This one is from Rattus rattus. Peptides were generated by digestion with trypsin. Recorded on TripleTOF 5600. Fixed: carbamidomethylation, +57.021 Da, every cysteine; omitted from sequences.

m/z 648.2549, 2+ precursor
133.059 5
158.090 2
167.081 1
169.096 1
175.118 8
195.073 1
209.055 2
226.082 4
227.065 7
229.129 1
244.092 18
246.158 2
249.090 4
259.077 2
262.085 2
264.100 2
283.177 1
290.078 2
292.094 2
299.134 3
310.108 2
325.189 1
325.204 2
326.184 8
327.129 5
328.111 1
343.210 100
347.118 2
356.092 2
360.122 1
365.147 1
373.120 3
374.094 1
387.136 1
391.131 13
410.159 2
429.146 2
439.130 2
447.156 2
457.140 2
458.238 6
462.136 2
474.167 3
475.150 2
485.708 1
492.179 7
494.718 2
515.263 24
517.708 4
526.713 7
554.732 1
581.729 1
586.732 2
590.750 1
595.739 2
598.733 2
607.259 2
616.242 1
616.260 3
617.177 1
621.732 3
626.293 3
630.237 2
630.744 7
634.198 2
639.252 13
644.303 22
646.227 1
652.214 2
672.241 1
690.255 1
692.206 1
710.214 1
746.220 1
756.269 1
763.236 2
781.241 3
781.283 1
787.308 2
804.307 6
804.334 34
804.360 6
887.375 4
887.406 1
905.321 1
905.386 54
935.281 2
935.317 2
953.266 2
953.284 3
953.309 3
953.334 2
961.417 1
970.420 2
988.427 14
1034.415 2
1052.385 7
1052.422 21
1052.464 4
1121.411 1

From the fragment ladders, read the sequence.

The precursor ion at m/z 648.2549 carries charge 2+, so its neutral mass is 1294.495 Da.

y-ion ladder, read starting at the C-terminus, from H2O plus a proton (19.018):
y1 175.118: +156.100 = R
y2 246.158: +71.040 = A
y3 343.210: +97.052 = P
y4 458.238: +115.028 = D
y5 515.263: +57.025 = G
y6 644.303: +129.040 = E
y7 804.334: +160.031 = C(+57.02)
y8 905.386: +101.052 = T
y9 1052.422: +147.036 = M(+15.99)
How far from the last y ion to MH+? 243.08 = possibly D + Q, or E + N

b ions read from the N-terminal end; the starting point is a proton (1.007):
b2 244.092: +243.085 = possibly D + Q, or E + N, or G + W
b3 391.131: +147.039 = M(+15.99)
b4 492.179: +101.048 = T
b5 652.214: +160.035 = C(+57.02)
b6 781.241: +129.027 = E
b8 953.309: +172.068 = possibly A + T, or D + G
b10 1121.411: +168.102 = possibly A + P
Spacing between the final b ion and MH+ minus water: 156.08 = R

That gives <gap 243.085>M(+15.99)TCEGDPAR; these steps do not settle the rest.

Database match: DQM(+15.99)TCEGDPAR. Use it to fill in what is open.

DQ accounts for the 243.085 gap (calc. 243.086).
The peptide's calculated mass is 1294.492 Da.

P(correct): 0.99
Assignments: 158.09 -> y1-NH3, 169.10 -> int PA, 175.12 -> y1, 226.08 -> b2-H2O, 227.07 -> b2-NH3, 229.13 -> y2-NH3, 244.09 -> b2, 246.16 -> y2, 249.09 -> int M(+15.99)T, 262.09 -> int TC, 326.18 -> y3-NH3, 327.13 -> b3-CH4SO, 343.21 -> y3, 373.12 -> b3-H2O, 391.13 -> b3, 458.24 -> y4, 474.17 -> b4-H2O, 475.15 -> b4-NH3, 492.18 -> b4, 494.72 -> y9-CH4SO 2+, 515.26 -> y5, 517.71 -> y9-H2O 2+, 526.71 -> y9 2+, 581.73 -> y10-H2O 2+, 590.75 -> y10 2+, 616.26 -> parent-CH4SO 2+, 626.29 -> y6-H2O, 634.20 -> b5-H2O, 639.25 -> parent-H2O 2+, 644.30 -> y6, 652.21 -> b5, 763.24 -> b6-H2O, 781.24 -> b6, 787.31 -> y7-NH3, 804.33 -> y7, 887.38 -> y8-H2O, 905.39 -> y8, 935.28 -> b8-H2O, 953.31 -> b8, 988.43 -> y9-CH4SO, 1034.42 -> y9-H2O, 1052.42 -> y9, 1121.41 -> b10